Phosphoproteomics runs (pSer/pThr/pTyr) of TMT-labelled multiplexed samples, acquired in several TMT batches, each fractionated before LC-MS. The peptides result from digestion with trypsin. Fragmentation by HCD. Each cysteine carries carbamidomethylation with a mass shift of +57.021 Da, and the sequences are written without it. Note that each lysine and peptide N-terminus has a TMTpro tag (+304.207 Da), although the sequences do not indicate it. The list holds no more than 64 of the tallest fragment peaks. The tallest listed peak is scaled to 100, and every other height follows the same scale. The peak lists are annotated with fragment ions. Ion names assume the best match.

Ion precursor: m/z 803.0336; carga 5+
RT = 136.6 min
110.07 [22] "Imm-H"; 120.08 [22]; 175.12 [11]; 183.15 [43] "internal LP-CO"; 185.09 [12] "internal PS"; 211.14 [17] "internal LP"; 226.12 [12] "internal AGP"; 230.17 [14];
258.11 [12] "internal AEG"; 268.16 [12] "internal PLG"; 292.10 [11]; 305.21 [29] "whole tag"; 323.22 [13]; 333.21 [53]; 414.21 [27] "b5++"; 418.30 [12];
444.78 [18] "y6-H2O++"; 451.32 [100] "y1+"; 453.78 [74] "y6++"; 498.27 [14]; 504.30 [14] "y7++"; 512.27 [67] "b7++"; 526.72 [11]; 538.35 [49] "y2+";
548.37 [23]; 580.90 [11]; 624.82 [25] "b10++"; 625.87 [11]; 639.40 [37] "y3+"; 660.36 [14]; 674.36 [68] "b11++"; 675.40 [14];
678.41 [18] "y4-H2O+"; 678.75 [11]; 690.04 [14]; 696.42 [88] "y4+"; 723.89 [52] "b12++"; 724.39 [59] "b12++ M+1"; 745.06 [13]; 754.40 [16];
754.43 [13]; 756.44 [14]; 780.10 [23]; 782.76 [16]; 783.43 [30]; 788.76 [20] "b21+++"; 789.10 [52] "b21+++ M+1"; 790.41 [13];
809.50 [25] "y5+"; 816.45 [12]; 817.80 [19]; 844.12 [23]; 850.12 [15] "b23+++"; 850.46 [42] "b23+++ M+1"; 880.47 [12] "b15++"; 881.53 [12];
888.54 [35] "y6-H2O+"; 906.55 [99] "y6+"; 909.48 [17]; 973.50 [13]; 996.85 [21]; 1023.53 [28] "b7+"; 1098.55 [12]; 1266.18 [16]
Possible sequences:
1) RAS[Phospho]AGPVPGAVVIAEGLHPSLPSPTGNSTPLGTSK (0.70)